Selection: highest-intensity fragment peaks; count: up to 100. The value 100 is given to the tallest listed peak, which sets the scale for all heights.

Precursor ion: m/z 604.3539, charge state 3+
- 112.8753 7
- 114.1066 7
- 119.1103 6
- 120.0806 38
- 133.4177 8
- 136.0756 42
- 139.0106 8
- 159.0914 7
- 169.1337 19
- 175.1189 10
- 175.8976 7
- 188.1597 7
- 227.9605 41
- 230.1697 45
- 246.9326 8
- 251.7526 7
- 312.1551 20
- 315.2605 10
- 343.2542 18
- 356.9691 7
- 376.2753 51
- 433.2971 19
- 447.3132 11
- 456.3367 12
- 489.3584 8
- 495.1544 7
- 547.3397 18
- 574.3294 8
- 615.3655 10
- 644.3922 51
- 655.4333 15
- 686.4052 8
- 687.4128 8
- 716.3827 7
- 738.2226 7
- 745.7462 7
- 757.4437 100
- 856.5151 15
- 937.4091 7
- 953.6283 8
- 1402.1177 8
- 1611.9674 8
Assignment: (tmt)-IIWDVPVDPNGK(tmt), firm
Modified residues: a TMT 6/10/11-plex tag on the N-terminus and a TMT 6/10/11-plex tag on K12; Formula: C79[13C]8H137N17[15N]2O22; Calculated mass: 1810.0395 Da; Precursor mass error: +0.2 ppm; Backbone bonds with an ion: 8 of 11; Precursor neutral mass: 1810.040 Da
Peak identities: {"imm(W)": 159.0914, "cleaved tag": 230.1697, "internal-DVP": 312.1551, "a1": 315.2605, "b1": 343.2542, "y1": 376.2753, "y2": 433.2971, "b2": 456.3367, "y3": 547.3397, "y4": 644.3922, "b4": 757.4437, "b5": 856.5151}

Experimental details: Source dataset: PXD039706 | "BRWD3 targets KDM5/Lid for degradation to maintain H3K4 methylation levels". The sample is from Drosophila melanogaster. Experimental condition: material: embryos; time: 18-24 h after egg laying; extract: anti-HA immunoprecipitation; mixed conditions: BRWD3-HA IP and Oregon-R control IP, 3 replicates each. Peptides were generated by digestion with trypsin. Tandem mass spectra were obtained on Orbitrap Fusion by means of HCD fragmentation.